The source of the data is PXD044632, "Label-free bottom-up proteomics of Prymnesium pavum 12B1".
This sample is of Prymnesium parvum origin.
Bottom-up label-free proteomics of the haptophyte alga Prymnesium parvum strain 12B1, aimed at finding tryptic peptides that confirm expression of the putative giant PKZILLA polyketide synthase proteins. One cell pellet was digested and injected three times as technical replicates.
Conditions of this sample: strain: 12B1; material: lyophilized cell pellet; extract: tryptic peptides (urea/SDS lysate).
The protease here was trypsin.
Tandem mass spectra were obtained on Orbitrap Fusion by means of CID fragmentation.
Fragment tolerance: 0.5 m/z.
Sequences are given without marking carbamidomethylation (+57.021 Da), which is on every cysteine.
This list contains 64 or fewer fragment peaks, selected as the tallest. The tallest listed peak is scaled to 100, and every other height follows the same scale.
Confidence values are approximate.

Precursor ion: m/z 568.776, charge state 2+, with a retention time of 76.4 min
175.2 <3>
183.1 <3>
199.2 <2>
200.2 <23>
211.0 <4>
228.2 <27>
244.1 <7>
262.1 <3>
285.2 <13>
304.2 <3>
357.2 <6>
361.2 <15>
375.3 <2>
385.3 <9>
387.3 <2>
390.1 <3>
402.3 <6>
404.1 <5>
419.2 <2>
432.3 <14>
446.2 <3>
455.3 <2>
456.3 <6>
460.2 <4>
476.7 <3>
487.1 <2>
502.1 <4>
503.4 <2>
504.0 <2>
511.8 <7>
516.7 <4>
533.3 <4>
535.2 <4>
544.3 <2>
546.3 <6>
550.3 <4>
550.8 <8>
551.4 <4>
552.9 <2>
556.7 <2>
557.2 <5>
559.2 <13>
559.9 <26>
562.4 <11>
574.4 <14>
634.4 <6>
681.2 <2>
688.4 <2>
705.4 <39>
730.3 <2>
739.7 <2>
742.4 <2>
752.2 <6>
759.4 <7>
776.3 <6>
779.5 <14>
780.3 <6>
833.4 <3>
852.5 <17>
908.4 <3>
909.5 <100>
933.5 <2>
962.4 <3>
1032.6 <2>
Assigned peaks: 175.2 y1 | 200.2 a2 | 228.2 b2 | 285.2 b3 | 304.2 y2 | 361.2 y3 | 432.3 b4 | 460.2 y4 | 511.8 y9 2+ | 546.3 b5-NH3 | 559.9 p-H2O 2+ | 574.4 y5 | 688.4 y6-NH3 | 705.4 y6 | 759.4 b7-NH3 | 776.3 b7 | 833.4 b8 | 852.5 y7 | 909.5 y8 | 962.4 b9
Sequence: NLGFMNVGER
ID confidence: 0.99
Mods: none | Theoretical neutral mass: 1135.5444 Da | Matched intensity: 64% | Cleavages seen: 9 of 9 | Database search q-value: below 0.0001 | Organism: Prymnesium parvum | Neutral mass: 1135.537 Da